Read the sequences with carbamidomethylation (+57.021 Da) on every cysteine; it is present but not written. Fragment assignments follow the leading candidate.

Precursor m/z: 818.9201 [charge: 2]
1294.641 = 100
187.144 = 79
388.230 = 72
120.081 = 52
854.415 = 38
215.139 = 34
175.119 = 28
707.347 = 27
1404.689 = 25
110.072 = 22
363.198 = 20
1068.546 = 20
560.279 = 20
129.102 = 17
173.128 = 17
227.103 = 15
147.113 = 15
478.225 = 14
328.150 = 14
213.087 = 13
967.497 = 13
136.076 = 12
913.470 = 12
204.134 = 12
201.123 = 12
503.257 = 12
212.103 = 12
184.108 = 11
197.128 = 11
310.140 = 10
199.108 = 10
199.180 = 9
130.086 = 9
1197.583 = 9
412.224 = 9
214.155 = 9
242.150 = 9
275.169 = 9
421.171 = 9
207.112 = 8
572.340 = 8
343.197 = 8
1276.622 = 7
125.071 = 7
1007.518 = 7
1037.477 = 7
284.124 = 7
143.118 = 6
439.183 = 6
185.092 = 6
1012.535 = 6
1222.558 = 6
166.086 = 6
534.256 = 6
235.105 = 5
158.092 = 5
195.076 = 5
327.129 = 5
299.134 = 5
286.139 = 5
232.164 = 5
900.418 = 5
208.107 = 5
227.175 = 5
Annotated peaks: 175.119 = y1 +R, 388.230 = y3 +NV, 503.257 = y4 +N[+0.9840], 560.279 = y5 +G, 707.347 = y6 +F, 854.415 = y7 +F, 967.497 = y8 +L, 1068.546 = y9 +T, 1197.583 = y10 +E, 1294.641 = y11 +P, 215.139 = b2 +TL, 343.197 = b3 +Q, 158.092 = y1-17, 1276.622 = y11-18, 1404.689 = y12-18, 197.128 = b2-18, 913.470 = b8-17, 187.144 = a2, 199.108 = internal-PE-28, 214.155 = internal-LQ-28, 227.103 = internal-PE, 242.150 = internal-LQ, 310.140 = internal-PET-18, 328.150 = internal-PET, 120.081 = imm. F
Leading candidate: TLQPETLFFGN[+0.9840]NVR, probability 0.95
Mass error: -0.0 ppm
Intensity explained: 65%
Bond coverage: 11 of 13
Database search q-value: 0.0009
Order taken from the database: T1-L2, N12-V13

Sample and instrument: Species in the dataset: Spodoptera frugiperda and Trichoplusia ni. The sample: strain: Sf21; material: cells; extract: tryptic peptides, high pH reversed-phase prefractionated; method: MaxQuant Andromeda peak list, HCD FTMS. enzyme=trypsin. The peak lists were processed by MaxQuant, which moves fragments of known charge to their 1+ m/z.